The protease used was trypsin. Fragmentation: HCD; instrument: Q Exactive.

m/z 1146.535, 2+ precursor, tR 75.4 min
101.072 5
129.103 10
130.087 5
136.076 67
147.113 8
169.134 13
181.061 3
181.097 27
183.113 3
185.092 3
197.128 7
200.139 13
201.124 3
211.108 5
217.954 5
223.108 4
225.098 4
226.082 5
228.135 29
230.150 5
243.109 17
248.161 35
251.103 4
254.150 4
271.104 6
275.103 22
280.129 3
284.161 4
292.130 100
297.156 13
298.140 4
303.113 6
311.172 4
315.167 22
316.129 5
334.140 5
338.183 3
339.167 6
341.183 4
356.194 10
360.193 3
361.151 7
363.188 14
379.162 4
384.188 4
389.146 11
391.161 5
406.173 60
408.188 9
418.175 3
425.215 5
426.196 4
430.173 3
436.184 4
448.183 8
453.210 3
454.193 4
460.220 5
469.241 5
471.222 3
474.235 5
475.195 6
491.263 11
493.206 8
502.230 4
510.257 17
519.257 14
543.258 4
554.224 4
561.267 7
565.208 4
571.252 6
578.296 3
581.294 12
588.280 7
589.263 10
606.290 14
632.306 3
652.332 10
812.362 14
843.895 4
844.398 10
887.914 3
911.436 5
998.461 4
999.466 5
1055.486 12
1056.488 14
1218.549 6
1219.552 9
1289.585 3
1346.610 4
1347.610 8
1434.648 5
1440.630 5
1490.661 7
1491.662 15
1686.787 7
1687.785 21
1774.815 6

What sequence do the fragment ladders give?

Charge 2+ and m/z 1146.535 put the neutral mass of the precursor at 2291.055 Da.

Stepping through the y ions from the C-terminus, beginning from water plus a proton (19.018):
y1 147.113: +128.095 = K
y2 248.161: +101.048 = T
y3 363.188: +115.027 = D
y4 510.257: +147.069 = F
y5 581.294: +71.037 = A
y6 652.332: +71.038 = A
y7 812.362: +160.030 = C(+57.02)
y8 911.436: +99.074 = V
y9 998.461: +87.025 = S
y10 1055.486: +57.025 = G
y11 1218.549: +163.063 = Y
y12 1289.585: +71.036 = A
y13 1346.610: +57.025 = G
y15 1490.661: +144.051 = a gap that could be G + S
y17 1686.787: +196.126 = a gap that could be P + V
From the last y ion up to MH+: 605.28 = a gap, left open

The b series goes from the N-terminus, and its starting value is a proton (1.007):
b2 292.130: +291.123 = a gap that could be Q + Y
b3 406.173: +114.043 = N
b4 519.257: +113.084 = L/I
b5 606.290: +87.033 = S

So far the sequence reads {291.123}NLS{196.126}{144.051}GAYGSVC(cam)AAFDTK, with masses in place of the unread parts. Read L as L or I.

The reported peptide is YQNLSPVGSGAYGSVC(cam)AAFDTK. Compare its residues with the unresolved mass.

- YQ: calculated 291.122, observed 291.123
- PV: calculated 196.121, observed 196.126
- GS: calculated 144.053, observed 144.051
The peptide's calculated mass is 2291.053 Da.

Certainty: 0.99
Peaks accounted for:
- y1 +K, 147.113
- y2 +T, 248.161
- y3 +D, 363.188
- y4 +F, 510.257
- y5 +A, 581.294
- y6 +A, 652.332
- y7 +C(cam), 812.362
- y8 +V, 911.436
- y9 +S, 998.461
- y10 +G, 1055.486
- y11 +Y, 1218.549
- y12 +A, 1289.585
- y13 +G, 1346.610
- y15 +GS, 1490.661
- y17 +PV, 1686.787
- y17 2+, 843.895
- b2 +YQ, 292.130
- b3 +N, 406.173
- b4 +L, 519.257
- b5 +S, 606.290
- y1-H2O, 129.103
- y1-NH3, 130.087
- y2-H2O, 230.150
- y21-NH3 2+, 1056.488
- b2-NH3, 275.103
- b3-NH3, 389.146
- b4-NH3, 502.230
- b5-H2O, 588.280
- b5-NH3, 589.263
- a4, 491.263
- a5, 578.296
- int(PV-CO), 169.134
- int(LS-H2O), 183.113
- int(SP), 185.092
- int(PV), 197.128
- int(NL-CO), 200.139
- int(LS), 201.124
- int(NL), 228.135
- int(QN), 243.109
- int(PVG), 254.150
- int(SPV), 284.161
- int(NLS-H2O), 297.156
- int(C(cam)AA), 303.113
- int(NLS), 315.167
- int(AFD), 334.140
- int(SPVG), 341.183
- int(QNL), 356.194
- int(SGAY), 379.162
- int(SVC(cam)A), 418.175
- int(PVGSGA), 469.241
- Imm-Q, 101.072
- Imm-Y, 136.076
- y11 isotope, 1219.552